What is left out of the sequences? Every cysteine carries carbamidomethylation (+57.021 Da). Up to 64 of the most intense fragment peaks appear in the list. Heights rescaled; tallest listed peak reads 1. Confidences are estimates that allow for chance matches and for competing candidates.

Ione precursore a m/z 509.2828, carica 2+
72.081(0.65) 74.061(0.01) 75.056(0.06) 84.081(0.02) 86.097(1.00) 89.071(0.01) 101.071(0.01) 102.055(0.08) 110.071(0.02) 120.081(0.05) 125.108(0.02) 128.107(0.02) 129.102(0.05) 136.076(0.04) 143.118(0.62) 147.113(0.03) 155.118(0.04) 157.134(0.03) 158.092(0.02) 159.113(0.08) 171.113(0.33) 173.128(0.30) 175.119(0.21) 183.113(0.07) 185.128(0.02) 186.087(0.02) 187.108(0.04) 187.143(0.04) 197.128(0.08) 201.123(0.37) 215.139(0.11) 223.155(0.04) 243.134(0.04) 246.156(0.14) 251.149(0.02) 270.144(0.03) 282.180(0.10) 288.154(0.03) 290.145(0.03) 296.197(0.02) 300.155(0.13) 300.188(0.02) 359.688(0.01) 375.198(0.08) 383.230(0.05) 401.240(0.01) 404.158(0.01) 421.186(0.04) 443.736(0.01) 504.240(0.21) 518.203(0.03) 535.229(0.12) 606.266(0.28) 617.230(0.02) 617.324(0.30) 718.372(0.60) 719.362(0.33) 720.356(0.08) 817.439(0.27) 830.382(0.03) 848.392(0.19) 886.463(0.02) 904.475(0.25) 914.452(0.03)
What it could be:
- LSVTLEEAR [99%]
PTMs: none
Theoretical neutral mass: 1016.5502 Da
Mass error: +0.8 ppm
Backbone bonds with an ion: 8 of 8
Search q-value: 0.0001
Measured neutral mass: 1016.551 Da
Fragment assignments:
86.10  imm(L/I)
72.08  imm(V)
718.37  y6
201.12  b2
173.13  a2
617.32  y5
817.44  y7
904.48  y8
504.24  y4
175.12  y1
246.16  y2
215.14  int. TL
282.18  b3-H2O
375.20  y3
159.11  int. SV-CO
197.13  int. TL-H2O
102.06  imm(E)
183.11  b2-H2O
383.23  b4-H2O
243.13  int. LE
187.11  int. SV
187.14  int. TL-CO
288.15  int. SVT
270.14  int. SVT-H2O
158.09  y1-NH3
886.46  y8-H2O
300.19  b3
443.74  y8-H2O++
74.06  imm(T)
401.24  b4
359.69  y6++
Probable co-eluting peptide: GIEIANMDR (2+), giving b2 171.11, y2 290.15, b3 300.16, y3 421.19, y4 535.23, y5 606.27, y7 848.39

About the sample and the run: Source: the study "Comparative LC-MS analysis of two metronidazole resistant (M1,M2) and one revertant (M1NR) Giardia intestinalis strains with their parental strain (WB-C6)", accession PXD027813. The sample was prepared from Giardia lamblia ATCC 50803. Sample conditions: material: trophozoite cells; medium: TYI-S-33; strain: WB-C6; genotype: parental, metronidazole sensitive. For digestion, trypsin was used. Fragmentation by HCD; spectra measured on Q Exactive Plus.